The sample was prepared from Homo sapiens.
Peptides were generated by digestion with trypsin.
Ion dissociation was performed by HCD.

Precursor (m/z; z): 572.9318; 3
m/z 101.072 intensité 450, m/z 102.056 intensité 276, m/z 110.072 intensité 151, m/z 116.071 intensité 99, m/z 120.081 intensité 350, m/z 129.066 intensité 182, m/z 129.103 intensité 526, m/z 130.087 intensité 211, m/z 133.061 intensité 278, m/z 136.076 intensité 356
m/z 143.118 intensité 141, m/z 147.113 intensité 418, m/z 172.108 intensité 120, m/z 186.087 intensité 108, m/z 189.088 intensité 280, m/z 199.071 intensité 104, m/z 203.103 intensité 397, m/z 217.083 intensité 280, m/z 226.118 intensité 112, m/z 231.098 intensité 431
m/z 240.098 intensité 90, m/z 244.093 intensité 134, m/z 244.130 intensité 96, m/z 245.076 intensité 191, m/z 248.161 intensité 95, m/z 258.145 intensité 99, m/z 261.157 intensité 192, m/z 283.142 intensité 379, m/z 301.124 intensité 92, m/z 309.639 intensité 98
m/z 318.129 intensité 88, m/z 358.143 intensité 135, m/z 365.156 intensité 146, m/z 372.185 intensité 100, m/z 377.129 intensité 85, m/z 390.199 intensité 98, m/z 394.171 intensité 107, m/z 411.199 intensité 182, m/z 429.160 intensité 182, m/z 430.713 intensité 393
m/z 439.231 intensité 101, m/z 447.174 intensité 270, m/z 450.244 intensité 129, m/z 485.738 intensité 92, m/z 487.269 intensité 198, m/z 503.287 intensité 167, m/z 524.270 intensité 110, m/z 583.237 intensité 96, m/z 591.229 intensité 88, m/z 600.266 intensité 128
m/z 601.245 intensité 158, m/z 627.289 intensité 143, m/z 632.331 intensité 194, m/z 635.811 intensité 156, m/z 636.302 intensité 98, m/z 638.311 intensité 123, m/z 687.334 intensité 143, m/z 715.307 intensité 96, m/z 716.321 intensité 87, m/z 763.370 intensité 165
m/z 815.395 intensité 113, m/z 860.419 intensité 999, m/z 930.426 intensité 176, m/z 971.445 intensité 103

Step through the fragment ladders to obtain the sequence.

The precursor is at m/z 572.9318, its charge is 3+, and its neutral mass is 1715.774 Da.

y ions: C-terminus first, starting mass water plus a proton (19.018):
y1 147.113: +128.095 = K
y2 261.157: +114.044 = N
y3 390.199: +129.042 = E
y4 503.287: +113.088 = L/I
y5 632.331: +129.044 = E
y6 763.370: +131.039 = M
y7 860.419: +97.049 = P
MH+ minus the last y ion: 856.36 = residues left unassigned

Reading the b ions from the N-terminus, with a proton (1.007) as the start:
b2 231.098: +230.091 = maybe E + T, or M + V; order not shown
b3 318.129: +87.031 = S
b4 447.174: +129.045 = E
b6 601.245: +154.071 = maybe G + P; order not shown

Across the two ladders, b 601.245 to the complement of y 860.419: 256.12 = possibly Q + Q

The steps fix [230.091]SE[154.071][256.12]PMELENK, where a mass stands for residues that they leave open. Leu and Ile weigh the same, so both are written L.

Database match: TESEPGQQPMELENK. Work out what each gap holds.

TE weighs 230.090, for the gap of 230.091.
PG weighs 154.074, for the gap of 154.071.
QQ weighs 256.117, for the gap of 256.12.
The peptide's calculated mass is 1715.767 Da.

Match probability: 0.99
Explained peaks:
Q immonium 101.07
E immonium 102.06
y1-H2O+ 129.10
y1-NH3+ 130.09
y1+ 147.11
int GQ 186.09
int ES-CO 189.09
int ES-H2O 199.07
a2+ 203.10
int ES 217.08
int QP 226.12
b2+ 231.10
int EN 244.09
y2-NH3+ 244.13
y2+ 261.16
int PGQ 283.14
b3+ 318.13
int PME 358.14
y3-H2O+ 372.19
y3+ 390.20
int PGQQ 411.20
b4-H2O+ 429.16
y7++ 430.71
b4+ 447.17
y8-H2O++ 485.74
y4+ 503.29
b6-H2O+ 583.24
b6+ 601.25
y11-NH3++ 627.29
y5+ 632.33
y11++ 635.81
y6+ 763.37
y7+ 860.42
y8-NH3+ 971.45